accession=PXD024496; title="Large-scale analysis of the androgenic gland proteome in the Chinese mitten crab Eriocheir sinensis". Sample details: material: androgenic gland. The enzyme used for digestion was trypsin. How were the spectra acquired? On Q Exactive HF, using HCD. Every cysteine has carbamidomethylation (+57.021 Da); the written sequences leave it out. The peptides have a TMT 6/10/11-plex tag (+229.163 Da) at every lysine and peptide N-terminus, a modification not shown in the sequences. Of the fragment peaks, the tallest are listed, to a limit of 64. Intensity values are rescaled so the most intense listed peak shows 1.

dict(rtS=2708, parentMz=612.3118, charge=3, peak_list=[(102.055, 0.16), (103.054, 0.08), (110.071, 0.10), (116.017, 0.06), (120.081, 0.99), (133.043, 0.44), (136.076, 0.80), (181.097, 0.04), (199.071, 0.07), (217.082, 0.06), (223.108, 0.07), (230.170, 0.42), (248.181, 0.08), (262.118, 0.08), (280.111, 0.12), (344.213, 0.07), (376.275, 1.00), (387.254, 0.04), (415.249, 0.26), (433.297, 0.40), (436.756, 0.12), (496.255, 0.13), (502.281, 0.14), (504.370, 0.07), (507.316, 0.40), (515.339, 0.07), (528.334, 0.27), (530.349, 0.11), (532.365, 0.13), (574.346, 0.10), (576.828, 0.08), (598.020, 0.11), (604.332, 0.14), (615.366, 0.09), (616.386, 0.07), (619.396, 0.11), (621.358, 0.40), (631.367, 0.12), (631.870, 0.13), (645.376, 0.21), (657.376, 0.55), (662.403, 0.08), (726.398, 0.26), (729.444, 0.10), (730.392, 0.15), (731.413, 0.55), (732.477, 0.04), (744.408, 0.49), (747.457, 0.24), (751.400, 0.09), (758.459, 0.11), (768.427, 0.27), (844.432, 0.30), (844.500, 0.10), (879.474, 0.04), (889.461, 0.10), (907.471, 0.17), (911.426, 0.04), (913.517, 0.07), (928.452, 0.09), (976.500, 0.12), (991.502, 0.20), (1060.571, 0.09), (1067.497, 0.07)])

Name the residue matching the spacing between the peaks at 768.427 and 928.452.
gap=160.025; residue=cysteine (C) with carbamidomethylation; residue mass=160.031

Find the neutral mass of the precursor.
Multiplying (m/z − 1.00728) by 3 gives a neutral mass of 1833.914 Da.

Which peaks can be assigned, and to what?
| m/z | ion |
|---|---|
| 102.06 | immonium E |
| 120.08 | immonium F |
| 133.04 | immonium C(cam) |
| 136.08 | immonium Y |
| 199.07 | internal ES-H2O |
| 217.08 | internal ES |
| 230.17 | cleaved tag |
| 262.12 | internal FN |
| 344.21 | b1 |
| 376.28 | y1 |
| 387.25 | a2 |
| 415.25 | b2 |
| 507.32 | y2 |
| 528.33 | b3 |
| 604.33 | y3-NH3 |
| 621.36 | y3 |
| 657.38 | b4 |
| 726.40 | b5-H2O |
| 744.41 | b5 |
| 751.40 | y4-NH3 |
| 768.43 | y4 |
| 879.47 | a6 |
| 889.46 | b6-H2O |
| 907.47 | b6 |
| 911.43 | y5-NH3 |
| 928.45 | y5 |
| 1067.50 | b7 |

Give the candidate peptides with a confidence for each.
NALESYCFNMK (99%)